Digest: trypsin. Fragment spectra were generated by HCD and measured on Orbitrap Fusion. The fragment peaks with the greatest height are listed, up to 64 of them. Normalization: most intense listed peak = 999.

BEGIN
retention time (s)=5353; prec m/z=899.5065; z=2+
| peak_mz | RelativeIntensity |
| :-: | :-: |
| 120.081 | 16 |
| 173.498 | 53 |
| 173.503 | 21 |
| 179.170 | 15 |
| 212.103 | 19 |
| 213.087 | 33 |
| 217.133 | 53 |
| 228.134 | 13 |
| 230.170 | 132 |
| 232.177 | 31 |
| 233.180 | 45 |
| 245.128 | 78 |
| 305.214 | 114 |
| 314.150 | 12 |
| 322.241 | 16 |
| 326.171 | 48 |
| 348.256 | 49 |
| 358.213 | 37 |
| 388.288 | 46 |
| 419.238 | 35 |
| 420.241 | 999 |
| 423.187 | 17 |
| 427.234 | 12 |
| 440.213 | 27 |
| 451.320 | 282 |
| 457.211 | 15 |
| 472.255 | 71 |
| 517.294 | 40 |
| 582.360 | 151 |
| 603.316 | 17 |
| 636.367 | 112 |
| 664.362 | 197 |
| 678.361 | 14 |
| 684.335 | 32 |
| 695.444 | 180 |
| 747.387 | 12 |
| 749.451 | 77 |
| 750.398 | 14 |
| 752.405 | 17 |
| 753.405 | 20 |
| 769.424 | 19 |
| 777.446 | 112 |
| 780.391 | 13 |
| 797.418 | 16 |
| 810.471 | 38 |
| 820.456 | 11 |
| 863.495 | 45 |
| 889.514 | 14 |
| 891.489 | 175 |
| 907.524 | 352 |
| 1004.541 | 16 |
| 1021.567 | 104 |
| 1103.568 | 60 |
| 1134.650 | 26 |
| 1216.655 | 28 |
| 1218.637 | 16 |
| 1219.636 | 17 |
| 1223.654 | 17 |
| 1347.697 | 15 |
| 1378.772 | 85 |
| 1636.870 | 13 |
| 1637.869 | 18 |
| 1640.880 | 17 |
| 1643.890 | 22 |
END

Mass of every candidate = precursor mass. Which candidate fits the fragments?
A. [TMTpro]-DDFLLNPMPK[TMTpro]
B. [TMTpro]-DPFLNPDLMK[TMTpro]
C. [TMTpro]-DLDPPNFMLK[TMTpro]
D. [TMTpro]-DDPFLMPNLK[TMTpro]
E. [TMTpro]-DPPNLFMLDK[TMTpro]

Option B, [TMTpro]-DPFLNPDLMK[TMTpro]. Totals of matched b and y ions: 4 for A, 16 for B, 6 for C, 4 for D and 6 for E.

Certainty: 0.99
Fragment assignments:
mz,ion
420.241,b1
907.524,y5
451.320,y1
664.362,b3
695.444,y3
891.489,b5
582.360,y2
305.214,whole tag
636.367,a3
777.446,b4
1021.567,y6
1378.772,y9
245.128,int PF
749.451,a4
472.255,int PFLN
1103.568,b7
217.133,int PF-CO
326.171,int PDL
863.495,a5
517.294,b2
810.471,y4
358.213,int PFL
213.087,int PD
684.335,int PFLNPD
1216.655,b8
440.213,int LNPD
1134.650,y7
212.103,int NP
1004.541,y6-NH3
120.081,imm F
457.211,int PDLM
1347.697,b9
889.514,y5-H2O
228.134,int LN